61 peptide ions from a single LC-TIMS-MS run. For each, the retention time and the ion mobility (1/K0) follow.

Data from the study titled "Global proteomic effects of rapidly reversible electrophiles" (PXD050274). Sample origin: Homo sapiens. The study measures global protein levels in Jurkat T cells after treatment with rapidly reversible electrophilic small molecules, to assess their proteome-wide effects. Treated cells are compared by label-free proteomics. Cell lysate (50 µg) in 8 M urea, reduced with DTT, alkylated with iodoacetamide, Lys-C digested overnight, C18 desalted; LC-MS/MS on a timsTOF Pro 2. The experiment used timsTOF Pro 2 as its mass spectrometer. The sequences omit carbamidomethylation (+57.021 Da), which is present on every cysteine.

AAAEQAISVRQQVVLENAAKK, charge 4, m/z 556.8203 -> 1/K0 0.850, RT 25.5 min
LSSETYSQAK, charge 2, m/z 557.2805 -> 1/K0 0.879, RT 16.5 min
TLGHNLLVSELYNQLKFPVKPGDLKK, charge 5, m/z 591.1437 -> 1/K0 0.869, RT 39.5 min
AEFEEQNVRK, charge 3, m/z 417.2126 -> 1/K0 0.729, RT 16.7 min
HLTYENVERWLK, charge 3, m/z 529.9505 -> 1/K0 0.840, RT 31.8 min
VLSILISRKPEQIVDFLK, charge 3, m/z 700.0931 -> 1/K0 0.975, RT 44.1 min
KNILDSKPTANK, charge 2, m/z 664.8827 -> 1/K0 0.954, RT 16.3 min
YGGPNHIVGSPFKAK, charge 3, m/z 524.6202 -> 1/K0 0.837, RT 22.7 min
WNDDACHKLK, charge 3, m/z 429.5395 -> 1/K0 0.725, RT 16.0 min
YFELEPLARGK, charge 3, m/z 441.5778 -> 1/K0 0.778, RT 31.4 min
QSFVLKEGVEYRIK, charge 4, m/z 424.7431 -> 1/K0 0.756, RT 27.7 min
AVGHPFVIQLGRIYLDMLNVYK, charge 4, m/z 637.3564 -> 1/K0 0.880, RT 50.0 min
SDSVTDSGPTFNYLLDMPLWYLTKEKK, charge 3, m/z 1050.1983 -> 1/K0 1.044, RT 49.9 min
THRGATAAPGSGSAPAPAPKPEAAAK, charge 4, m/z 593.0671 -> 1/K0 0.922, RT 15.3 min
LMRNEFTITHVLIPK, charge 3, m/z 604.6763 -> 1/K0 0.930, RT 33.6 min
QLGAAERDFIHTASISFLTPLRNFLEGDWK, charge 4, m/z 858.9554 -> 1/K0 1.120, RT 54.3 min
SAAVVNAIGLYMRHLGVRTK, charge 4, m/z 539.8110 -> 1/K0 0.830, RT 38.4 min
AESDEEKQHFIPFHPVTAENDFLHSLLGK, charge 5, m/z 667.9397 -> 1/K0 0.954, RT 41.3 min
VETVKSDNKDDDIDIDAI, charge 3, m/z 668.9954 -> 1/K0 0.854, RT 30.3 min
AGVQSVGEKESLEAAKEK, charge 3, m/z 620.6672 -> 1/K0 0.908, RT 19.1 min
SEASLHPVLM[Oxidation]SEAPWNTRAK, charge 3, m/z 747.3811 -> 1/K0 0.972, RT 28.2 min
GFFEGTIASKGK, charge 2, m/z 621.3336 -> 1/K0 0.965, RT 26.2 min
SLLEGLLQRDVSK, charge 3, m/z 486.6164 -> 1/K0 0.788, RT 36.5 min
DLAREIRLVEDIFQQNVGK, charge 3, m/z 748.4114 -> 1/K0 0.901, RT 51.7 min
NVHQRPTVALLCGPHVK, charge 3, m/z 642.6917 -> 1/K0 0.929, RT 22.9 min
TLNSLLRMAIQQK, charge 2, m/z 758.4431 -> 1/K0 1.076, RT 36.8 min
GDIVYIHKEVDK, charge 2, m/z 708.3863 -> 1/K0 0.997, RT 20.8 min
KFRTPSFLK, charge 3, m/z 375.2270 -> 1/K0 0.734, RT 24.8 min
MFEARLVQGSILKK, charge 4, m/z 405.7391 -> 1/K0 0.735, RT 29.5 min
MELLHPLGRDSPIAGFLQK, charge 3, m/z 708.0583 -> 1/K0 0.901, RT 39.6 min
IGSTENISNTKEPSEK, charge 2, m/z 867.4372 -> 1/K0 1.065, RT 17.3 min
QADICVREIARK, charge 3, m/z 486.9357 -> 1/K0 0.768, RT 20.4 min
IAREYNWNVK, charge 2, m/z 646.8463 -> 1/K0 0.961, RT 23.3 min
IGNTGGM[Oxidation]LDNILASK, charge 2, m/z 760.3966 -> 1/K0 1.029, RT 32.0 min
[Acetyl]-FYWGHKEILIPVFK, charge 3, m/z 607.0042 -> 1/K0 0.882, RT 45.3 min
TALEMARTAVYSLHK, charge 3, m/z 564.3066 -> 1/K0 0.854, RT 31.2 min
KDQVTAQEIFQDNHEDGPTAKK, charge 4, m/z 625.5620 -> 1/K0 0.877, RT 23.1 min
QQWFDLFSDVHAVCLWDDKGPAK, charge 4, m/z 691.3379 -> 1/K0 0.894, RT 46.6 min
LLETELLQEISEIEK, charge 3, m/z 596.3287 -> 1/K0 0.824, RT 49.5 min
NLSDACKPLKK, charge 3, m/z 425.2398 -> 1/K0 0.722, RT 15.6 min
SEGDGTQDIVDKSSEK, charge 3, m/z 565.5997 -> 1/K0 0.846, RT 17.8 min
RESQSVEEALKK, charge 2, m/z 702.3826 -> 1/K0 0.975, RT 16.7 min
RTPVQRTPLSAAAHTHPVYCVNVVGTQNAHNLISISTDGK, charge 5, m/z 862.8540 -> 1/K0 1.099, RT 30.6 min
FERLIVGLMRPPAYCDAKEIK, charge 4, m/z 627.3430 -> 1/K0 0.943, RT 33.4 min
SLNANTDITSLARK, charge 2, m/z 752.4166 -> 1/K0 1.057, RT 26.5 min
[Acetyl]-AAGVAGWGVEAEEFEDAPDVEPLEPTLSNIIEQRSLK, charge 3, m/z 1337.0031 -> 1/K0 1.258, RT 52.6 min
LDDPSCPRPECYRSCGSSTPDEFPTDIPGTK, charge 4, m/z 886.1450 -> 1/K0 0.924, RT 29.7 min
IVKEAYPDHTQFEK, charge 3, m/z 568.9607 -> 1/K0 0.844, RT 20.2 min
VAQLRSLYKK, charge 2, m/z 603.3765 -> 1/K0 0.946, RT 19.0 min
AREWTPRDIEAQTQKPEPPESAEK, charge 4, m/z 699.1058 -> 1/K0 0.933, RT 24.6 min
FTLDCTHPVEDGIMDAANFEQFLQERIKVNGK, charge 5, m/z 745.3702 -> 1/K0 0.983, RT 47.2 min
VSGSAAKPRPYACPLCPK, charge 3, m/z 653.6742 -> 1/K0 0.942, RT 20.0 min
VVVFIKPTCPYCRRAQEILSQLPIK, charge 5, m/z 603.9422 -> 1/K0 0.885, RT 39.6 min
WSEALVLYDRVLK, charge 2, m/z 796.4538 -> 1/K0 1.114, RT 38.6 min
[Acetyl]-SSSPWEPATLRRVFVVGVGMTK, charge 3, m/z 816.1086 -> 1/K0 0.970, RT 44.1 min
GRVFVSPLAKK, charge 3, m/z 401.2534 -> 1/K0 0.710, RT 21.1 min
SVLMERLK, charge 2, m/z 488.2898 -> 1/K0 0.858, RT 23.5 min
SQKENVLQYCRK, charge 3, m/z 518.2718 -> 1/K0 0.816, RT 17.5 min
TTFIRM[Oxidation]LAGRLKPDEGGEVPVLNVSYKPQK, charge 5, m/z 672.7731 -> 1/K0 0.986, RT 35.1 min
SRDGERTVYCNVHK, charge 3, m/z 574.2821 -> 1/K0 0.822, RT 14.0 min
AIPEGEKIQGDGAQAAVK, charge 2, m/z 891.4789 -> 1/K0 1.141, RT 21.4 min